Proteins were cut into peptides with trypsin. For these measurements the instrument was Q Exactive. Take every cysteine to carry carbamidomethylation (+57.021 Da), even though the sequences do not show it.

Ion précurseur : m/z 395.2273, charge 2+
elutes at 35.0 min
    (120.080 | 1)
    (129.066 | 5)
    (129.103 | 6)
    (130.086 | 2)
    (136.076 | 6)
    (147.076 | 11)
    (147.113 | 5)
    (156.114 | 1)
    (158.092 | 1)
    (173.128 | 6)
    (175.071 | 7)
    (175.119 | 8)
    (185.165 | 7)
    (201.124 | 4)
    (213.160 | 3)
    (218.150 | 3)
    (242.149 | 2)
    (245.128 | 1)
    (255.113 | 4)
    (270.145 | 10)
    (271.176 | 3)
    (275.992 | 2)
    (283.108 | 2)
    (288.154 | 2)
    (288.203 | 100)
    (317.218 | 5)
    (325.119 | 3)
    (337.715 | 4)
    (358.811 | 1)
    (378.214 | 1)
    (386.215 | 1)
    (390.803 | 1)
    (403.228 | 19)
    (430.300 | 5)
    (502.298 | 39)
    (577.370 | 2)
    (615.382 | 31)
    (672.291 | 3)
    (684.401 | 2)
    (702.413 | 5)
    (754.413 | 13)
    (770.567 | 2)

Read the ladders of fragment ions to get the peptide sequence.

For precursor m/z 395.2273 and charge 2+: neutral mass 788.440 Da.

y series read C-terminus first; origin at water plus a proton (19.018):
y1 175.119: +156.101 = R
y2 288.203: +113.084 = L/I
y3 403.228: +115.025 = D
y4 502.298: +99.070 = V
y5 615.382: +113.084 = L/I
y6 702.413: +87.031 = S
Whole peptide (MH+) minus the last y ion: 87.03 = S

The b series is read from the N-terminus and starts from a proton (1.007):
b2 175.071: +174.064 = tentatively S + S
b3 288.154: +113.083 = L/I

Match = SSIVDIR, mass (calc.) = 788.439 Da. Caveat: nothing in these steps tells L from I.

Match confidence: very likely
Fragment annotation:
- a2, 147.076
- y1-NH3, 158.092
- int(SI-CO), 173.128
- b2, 175.071
- y1, 175.119
- int(IV-CO), 185.165
- int(SI), 201.124
- int(IV), 213.160
- b3-H2O, 270.145
- y2-NH3, 271.176
- b3, 288.154
- y2, 288.203
- y3, 403.228
- y4, 502.298
- y5, 615.382
- y6-H2O, 684.401
- y6, 702.413